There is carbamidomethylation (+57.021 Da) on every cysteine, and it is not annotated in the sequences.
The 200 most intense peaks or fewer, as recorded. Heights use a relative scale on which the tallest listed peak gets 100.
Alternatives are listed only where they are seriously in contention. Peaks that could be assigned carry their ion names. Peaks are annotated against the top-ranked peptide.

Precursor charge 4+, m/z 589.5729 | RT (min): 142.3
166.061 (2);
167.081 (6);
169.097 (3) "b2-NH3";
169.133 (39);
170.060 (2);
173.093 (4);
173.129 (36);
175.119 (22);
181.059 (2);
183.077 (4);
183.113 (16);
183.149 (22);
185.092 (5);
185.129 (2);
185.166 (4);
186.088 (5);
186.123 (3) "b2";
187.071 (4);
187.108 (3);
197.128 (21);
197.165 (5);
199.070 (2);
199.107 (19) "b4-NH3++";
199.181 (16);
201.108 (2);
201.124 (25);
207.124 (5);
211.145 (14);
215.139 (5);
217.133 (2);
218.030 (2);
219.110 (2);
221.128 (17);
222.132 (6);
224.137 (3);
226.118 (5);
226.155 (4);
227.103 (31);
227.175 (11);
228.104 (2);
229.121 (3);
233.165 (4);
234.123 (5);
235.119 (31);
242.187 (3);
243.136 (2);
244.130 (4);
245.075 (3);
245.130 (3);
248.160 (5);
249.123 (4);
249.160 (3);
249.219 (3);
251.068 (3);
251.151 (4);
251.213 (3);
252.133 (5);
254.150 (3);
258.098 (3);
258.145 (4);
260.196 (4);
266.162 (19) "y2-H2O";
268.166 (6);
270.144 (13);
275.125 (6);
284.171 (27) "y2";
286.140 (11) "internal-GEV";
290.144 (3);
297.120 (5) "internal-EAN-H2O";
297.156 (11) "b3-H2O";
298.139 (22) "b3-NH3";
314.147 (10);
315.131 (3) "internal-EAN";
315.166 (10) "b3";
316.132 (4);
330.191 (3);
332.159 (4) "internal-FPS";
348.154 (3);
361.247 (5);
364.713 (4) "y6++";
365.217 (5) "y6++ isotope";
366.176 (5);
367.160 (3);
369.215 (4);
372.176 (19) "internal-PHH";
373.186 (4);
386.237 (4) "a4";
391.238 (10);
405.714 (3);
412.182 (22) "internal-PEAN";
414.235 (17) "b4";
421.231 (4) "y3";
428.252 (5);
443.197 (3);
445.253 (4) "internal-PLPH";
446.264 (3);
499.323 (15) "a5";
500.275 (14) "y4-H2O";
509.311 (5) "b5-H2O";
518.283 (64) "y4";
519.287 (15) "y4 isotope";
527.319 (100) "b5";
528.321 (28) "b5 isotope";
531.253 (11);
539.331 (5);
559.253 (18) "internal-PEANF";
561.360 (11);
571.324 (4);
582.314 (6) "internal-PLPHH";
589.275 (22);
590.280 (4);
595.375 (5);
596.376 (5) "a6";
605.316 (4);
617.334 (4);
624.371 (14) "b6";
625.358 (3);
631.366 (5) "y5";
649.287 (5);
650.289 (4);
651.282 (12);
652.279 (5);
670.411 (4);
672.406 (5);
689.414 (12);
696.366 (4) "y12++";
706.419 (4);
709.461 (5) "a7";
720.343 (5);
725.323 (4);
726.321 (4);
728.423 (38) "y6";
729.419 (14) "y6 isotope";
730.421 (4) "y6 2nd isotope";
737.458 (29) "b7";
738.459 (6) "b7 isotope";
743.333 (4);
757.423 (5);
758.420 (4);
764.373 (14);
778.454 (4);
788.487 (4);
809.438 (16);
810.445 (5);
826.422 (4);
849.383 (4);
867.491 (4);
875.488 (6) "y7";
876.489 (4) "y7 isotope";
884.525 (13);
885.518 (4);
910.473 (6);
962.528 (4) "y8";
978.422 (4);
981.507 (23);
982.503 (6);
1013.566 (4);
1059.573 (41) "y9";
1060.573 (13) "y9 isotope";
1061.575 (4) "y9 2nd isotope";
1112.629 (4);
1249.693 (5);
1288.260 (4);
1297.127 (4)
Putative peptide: KGEVLPLPEANFPSFPLPHHK isolated at M+1, 0.90
Molecular formula: C112H168N28O28; Explained intensity: 45%; From protein: Histidine-rich glycoprotein (HRG, P04196); Residues: 466-486; Taxon: Homo sapiens; Residues whose order the peaks leave open: K1-G2, P8-E9, A10-F12, H20-K21

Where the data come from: Sample source (organism): Homo sapiens. The sample: material: colon mucosa biopsy; clinical group: rheumatoid arthritis, gastrointestinal healthy; method: label-free LC-MS/MS, Q Exactive Plus, positive DDA. For digestion, trypsin was used. The spectra were recorded with HCD fragmentation.